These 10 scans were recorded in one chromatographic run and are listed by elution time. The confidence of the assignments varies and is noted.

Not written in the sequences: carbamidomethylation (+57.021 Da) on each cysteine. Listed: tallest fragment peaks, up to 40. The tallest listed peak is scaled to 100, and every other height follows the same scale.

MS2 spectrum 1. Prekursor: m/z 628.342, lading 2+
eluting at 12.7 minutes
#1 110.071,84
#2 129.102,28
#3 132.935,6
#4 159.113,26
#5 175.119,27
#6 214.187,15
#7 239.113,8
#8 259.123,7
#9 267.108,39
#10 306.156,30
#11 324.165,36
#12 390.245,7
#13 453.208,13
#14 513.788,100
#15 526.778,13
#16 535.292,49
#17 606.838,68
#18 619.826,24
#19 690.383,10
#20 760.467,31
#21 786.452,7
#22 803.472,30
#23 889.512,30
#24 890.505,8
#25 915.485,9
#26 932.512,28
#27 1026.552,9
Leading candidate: unassigned

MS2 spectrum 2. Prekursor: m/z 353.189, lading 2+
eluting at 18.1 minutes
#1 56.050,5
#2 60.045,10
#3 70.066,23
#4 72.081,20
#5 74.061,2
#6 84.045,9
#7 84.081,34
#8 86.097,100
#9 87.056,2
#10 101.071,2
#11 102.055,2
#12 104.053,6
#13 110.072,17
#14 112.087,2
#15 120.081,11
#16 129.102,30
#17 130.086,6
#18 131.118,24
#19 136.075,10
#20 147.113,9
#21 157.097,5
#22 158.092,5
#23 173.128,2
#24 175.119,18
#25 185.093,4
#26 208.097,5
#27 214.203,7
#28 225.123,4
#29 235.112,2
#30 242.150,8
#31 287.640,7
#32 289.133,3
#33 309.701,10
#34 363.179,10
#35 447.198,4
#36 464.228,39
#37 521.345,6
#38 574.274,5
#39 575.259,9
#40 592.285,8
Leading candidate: no reliable match

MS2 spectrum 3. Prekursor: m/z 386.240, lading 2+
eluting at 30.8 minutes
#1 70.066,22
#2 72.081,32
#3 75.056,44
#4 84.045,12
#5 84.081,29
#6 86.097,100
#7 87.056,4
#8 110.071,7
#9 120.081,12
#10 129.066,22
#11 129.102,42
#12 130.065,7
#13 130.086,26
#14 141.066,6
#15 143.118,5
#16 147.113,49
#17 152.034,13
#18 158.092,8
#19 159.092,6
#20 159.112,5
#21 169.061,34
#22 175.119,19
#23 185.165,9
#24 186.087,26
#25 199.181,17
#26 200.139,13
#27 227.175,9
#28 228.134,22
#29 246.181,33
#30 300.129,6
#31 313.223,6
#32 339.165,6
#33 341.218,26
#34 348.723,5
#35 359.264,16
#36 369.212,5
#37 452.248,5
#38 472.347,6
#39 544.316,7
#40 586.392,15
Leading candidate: GQNLLVK
Certainty: fairly confident, 85%
Alternative assignments: anything else, doubtful, 15%
Mods: none; Share of listed intensity explained: 72%; Protein match: Calreticulin (DPMN_030533, A0A9D4RI67); Order not fixed by the main ion series: G1-Q2
Assigned peaks: 147.113 (y1 +K), 246.181 (y2 +V), 359.264 (y3 +L), 472.347 (y4 +L), 586.392 (y5 +N), 186.087 (b2 +GQ), 300.129 (b3 +N), 129.102 (y1-H2O), 130.086 (y1-NH3), 169.061 (b2-NH3), 158.092 (a2), 199.181 (internal LL-CO), 200.139 (internal NL-CO), 227.175 (internal LL), 228.134 (internal NL), 341.218 (internal NLL), 72.081 (immonium V), 84.045 (immonium Q-NH3), 84.081 (immonium K-NH3), 86.097 (immonium L/I), 87.056 (immonium N)

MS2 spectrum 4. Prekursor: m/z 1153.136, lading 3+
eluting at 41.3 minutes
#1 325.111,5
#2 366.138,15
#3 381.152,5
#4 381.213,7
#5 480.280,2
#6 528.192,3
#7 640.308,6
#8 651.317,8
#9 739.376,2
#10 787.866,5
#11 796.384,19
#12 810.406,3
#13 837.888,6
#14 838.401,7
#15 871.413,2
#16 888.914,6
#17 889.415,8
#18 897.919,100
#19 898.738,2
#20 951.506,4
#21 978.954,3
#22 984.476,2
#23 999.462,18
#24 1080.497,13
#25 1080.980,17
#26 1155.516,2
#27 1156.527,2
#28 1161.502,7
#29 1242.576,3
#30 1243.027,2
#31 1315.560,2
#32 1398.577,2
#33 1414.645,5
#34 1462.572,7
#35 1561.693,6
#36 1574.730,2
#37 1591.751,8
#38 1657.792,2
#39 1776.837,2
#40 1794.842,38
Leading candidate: unknown

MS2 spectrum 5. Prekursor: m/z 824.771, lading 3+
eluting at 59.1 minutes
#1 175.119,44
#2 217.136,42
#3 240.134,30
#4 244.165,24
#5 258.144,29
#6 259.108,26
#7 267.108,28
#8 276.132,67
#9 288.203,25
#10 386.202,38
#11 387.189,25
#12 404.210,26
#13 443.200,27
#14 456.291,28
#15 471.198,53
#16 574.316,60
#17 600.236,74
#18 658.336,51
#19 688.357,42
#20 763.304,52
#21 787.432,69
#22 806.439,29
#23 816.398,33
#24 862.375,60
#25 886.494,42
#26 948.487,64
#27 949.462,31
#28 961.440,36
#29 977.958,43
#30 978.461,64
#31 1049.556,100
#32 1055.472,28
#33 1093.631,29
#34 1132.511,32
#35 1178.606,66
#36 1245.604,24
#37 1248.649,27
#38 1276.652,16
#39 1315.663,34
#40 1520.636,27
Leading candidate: unknown

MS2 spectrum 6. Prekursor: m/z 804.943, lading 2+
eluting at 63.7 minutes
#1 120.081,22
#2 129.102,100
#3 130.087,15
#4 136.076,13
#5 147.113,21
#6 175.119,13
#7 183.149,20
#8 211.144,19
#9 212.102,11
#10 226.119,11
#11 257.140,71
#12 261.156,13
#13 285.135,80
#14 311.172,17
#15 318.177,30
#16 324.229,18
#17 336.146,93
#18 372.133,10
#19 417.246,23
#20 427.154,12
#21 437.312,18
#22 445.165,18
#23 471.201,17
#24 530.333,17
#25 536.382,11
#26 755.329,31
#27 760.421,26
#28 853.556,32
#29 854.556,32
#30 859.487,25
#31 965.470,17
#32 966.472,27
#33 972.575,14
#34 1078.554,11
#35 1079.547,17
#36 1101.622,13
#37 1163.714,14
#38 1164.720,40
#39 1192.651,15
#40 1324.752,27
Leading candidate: unknown

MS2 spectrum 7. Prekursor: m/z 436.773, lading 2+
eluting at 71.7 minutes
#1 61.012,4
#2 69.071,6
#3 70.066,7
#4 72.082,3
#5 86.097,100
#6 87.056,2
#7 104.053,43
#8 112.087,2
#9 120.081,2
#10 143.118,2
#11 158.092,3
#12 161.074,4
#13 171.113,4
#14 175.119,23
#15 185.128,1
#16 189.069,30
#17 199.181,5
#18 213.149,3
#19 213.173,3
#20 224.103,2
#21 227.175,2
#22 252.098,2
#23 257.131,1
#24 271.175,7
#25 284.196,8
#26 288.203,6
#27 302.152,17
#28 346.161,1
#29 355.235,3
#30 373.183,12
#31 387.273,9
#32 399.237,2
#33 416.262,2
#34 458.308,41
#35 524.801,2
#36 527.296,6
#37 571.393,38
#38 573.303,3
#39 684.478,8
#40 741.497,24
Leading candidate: MIQLVLR
Certainty: leaning, 80%
Alternative assignments: anything else, doubtful, 20%
Assigned peaks: 175.119 (y1 +R), 288.203 (y2 +L), 387.273 (y3 +V), 741.497 (y6 +IQL), 158.092 (y1-NH3), 271.175 (y2-NH3), 355.235 (internal IQL), 72.082 (immonium V), 86.097 (immonium L/I), 104.053 (immonium M), 112.087 (immonium R-NH3)

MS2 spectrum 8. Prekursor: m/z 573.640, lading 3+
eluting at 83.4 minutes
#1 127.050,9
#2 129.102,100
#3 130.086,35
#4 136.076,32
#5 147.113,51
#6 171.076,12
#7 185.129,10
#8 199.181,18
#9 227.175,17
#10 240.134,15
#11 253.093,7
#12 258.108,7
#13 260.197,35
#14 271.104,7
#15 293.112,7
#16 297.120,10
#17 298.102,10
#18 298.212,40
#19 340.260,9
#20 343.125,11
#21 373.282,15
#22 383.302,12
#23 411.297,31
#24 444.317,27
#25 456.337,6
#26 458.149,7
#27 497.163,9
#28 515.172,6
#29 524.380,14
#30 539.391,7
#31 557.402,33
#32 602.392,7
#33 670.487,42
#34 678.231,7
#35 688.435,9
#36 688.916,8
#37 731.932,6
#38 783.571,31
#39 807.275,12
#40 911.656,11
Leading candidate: none found

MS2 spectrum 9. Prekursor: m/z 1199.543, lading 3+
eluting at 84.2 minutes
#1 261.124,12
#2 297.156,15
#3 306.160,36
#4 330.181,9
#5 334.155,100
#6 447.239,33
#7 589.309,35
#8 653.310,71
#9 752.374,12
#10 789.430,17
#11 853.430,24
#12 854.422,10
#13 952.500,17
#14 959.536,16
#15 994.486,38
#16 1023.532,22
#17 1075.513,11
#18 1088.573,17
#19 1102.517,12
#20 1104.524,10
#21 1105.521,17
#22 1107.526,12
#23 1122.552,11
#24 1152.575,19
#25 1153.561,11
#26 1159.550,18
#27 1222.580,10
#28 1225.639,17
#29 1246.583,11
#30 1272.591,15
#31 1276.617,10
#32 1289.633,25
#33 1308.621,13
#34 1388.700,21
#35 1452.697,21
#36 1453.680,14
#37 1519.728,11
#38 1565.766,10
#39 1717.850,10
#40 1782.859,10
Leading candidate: no peptide assigned

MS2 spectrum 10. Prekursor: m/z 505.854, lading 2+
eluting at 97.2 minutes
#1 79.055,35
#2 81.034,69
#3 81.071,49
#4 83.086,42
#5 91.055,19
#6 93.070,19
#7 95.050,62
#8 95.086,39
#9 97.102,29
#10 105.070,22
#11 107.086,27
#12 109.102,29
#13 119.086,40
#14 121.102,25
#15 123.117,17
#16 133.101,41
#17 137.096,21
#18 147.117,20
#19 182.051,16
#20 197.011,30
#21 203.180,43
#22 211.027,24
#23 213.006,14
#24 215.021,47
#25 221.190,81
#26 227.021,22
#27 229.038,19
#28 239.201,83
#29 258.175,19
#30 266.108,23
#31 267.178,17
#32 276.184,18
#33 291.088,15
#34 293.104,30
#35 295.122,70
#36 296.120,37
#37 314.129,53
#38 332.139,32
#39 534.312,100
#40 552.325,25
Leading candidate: unidentified

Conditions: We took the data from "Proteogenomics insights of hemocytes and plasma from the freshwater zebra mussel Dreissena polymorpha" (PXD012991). Biological source: Dreissena polymorpha. Proteogenomic study of zebra mussel hemolymph combining RNA-seq-derived protein databases with shotgun proteomics to discover immune proteins in hemocytes and plasma. Four hemolymph-derived protein samples were analysed. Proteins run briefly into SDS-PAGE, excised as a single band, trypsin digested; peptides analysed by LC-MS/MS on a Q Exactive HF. Protein cleavage by trypsin.